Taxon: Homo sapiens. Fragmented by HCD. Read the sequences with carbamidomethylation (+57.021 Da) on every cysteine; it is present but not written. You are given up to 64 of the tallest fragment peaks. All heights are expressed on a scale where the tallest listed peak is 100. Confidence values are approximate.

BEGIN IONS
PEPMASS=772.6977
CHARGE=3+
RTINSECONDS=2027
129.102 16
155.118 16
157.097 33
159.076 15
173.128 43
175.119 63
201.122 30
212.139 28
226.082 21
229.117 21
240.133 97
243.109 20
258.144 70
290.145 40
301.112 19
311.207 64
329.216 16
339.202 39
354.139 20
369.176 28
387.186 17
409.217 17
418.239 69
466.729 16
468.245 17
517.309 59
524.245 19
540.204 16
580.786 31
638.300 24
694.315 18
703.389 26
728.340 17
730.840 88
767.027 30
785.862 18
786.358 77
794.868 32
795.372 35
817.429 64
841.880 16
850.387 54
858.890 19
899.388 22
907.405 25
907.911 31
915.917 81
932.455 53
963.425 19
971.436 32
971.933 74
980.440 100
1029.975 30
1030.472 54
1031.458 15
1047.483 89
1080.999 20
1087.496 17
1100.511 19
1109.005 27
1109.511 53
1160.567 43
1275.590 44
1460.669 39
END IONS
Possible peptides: {"VGTVENQQGQDIDDNWVKDR": "almost certain, 99%"}
Mods: none
Chemical formula: C96H150N30O37
Calculated mass: 2315.0778 Da
Precursor error: -2.8 ppm
Matched intensity: 84%
Bond coverage: 18 of 19
Protein's organism: Homo sapiens
Stretches of unproven order: G9-Q10
Annotation:
175.12	y1
290.15	y2
418.24	y3
517.31	y4
703.39	y5
817.43	y6
409.22	y6^2+
932.46	y7
466.73	y7^2+
1047.48	y8
524.25	y8^2+
1160.57	y9
580.79	y9^2+
1275.59	y10
638.30	y10^2+
1460.67	y12
730.84	y12^2+
794.87	y13^2+
858.89	y14^2+
915.92	y15^2+
980.44	y16^2+
1029.98	y17^2+
1109.01	y19^2+
157.10	b2
258.14	b3
785.86	y13-18^2+
786.36	y13-17^2+
850.39	y14-17^2+
907.41	y15-17^2+
971.44	y16-18^2+
971.93	y16-17^2+
240.13	b3-18
339.20	b4-18
468.25	b5-18
129.10	a2
767.03	prec-17^3+
159.08	int. GT
173.13	int. TV-28
201.12	int. TV
229.12	int. VE
243.11	int. NQ
301.11	int. GQD
387.19	int. GTVE
795.37	y13^2+ iso1
907.91	y15-17^2+ iso1
1030.47	y17^2+ iso1
1109.51	y19^2+ iso1